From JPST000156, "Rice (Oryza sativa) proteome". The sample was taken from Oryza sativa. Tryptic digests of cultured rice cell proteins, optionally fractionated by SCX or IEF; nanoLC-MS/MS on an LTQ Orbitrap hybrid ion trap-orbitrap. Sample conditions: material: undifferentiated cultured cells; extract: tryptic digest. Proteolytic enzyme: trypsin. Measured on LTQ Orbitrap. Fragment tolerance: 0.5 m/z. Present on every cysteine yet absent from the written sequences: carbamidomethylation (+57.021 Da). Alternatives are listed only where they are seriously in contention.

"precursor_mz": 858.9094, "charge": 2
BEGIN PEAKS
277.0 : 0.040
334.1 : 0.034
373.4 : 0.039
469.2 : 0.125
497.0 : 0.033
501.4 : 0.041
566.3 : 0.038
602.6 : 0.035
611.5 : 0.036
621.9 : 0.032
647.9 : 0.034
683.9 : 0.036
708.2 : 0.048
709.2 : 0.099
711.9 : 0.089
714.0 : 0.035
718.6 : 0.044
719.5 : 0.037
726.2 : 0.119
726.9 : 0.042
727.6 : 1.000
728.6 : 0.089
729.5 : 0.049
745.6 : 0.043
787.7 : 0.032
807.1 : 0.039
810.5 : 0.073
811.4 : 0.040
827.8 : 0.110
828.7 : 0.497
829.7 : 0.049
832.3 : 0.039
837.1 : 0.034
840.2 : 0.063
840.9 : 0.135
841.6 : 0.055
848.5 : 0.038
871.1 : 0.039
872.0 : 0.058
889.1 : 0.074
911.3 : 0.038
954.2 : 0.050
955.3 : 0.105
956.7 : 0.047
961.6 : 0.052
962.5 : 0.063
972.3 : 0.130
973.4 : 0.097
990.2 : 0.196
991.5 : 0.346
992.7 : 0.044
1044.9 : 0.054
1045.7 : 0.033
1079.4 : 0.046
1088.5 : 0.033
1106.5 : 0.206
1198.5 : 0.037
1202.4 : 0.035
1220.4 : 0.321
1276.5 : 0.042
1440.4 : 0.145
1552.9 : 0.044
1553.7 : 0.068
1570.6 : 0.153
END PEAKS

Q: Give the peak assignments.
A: y3 = 373.4, y4 = 501.4, y6 = 727.6, y7 = 828.7, y8 = 991.5, y9 = 1106.5, y10 = 1220.4, b2 = 277.0, b3 = 334.1, b4 = 497.0, b6 = 726.2, b7 = 889.1, b8 = 990.2, b13 = 1570.6, y7-H2O = 810.5, y9-H2O = 1088.5, y10-H2O = 1202.4, y12-H2O^2 = 711.9, b6-H2O = 708.2, b6-NH3 = 709.2, b7-H2O = 871.1, b8-H2O = 972.3, b10-H2O = 1198.5, b13-NH3 = 1553.7, a4 = 469.2, y12 or b12-NH3 = 1440.4, y6 13C = 728.6, y7 13C = 829.7, b8-H2O 13C = 973.4, y8 13C = 992.7

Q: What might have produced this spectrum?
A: FEGYNDYTPEQLIK [99%]